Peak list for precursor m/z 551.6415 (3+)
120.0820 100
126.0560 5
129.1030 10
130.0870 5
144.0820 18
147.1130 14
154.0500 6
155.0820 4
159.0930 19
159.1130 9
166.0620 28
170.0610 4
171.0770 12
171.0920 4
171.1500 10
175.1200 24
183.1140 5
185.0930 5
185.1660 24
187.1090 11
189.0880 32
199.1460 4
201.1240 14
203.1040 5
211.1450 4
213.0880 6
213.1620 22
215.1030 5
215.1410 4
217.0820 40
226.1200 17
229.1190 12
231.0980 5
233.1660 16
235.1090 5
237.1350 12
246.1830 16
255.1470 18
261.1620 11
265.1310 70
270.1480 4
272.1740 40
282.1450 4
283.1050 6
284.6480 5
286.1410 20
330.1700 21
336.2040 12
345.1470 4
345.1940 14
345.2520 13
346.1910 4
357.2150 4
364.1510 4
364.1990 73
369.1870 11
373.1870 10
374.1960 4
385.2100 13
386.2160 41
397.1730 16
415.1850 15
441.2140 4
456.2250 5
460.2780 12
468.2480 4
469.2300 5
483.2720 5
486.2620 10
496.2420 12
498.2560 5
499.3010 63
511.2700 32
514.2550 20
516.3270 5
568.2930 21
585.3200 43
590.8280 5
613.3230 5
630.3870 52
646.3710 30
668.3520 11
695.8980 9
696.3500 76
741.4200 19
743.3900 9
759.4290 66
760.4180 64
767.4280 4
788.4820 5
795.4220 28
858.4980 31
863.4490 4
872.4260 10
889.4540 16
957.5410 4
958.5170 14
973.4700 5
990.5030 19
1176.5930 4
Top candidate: [Formyl]-HVVFGQVVEGLDVVK
Chance of being right: 90%
Formula: C76H121N19O22
Calculated mass: 1651.8934 Da
Precursor mass error: +5.6 ppm
Backbone bonds with an ion: 13 of 14
Order taken from the database: G10-L11
Labelled peaks: 120.08: imm F, 696.35: b6, 364.20: b3, 265.13: b2, 759.43: y7, 630.39: y6, 511.27: b4, 858.50: y8, 795.42: b7, 166.06: b1, 568.29: b5, 286.14: int VEG, 741.42: y7-H2O, 246.18: y2, 415.19: int EGLD, 147.11: y1, 201.12: int VE-CO, 385.21: int VVEG, 345.25: y3, 460.28: y4, 229.12: int VE, 237.14: a2, 336.20: a3, 668.35: a6, 187.11: int DV-CO, 171.15: int VV-CO, 129.10: y1-H2O, 284.65: b5^2, 483.27: a4, 215.10: int DV, 130.09: y1-NH3, 199.15: int VV, 767.43: a7, 346.19: b3-H2O

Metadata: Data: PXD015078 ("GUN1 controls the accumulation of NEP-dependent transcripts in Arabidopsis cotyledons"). The sample was sourced from Arabidopsis thaliana. Recorded for this sample: strain: Col-0; genotype: wild type; material: seedlings (cotyledons); treatment: lincomycin; time: 6 days after sowing; extract: soluble protein fraction. Peptides were produced with trypsin as the protease. These spectra were measured on Q Exactive.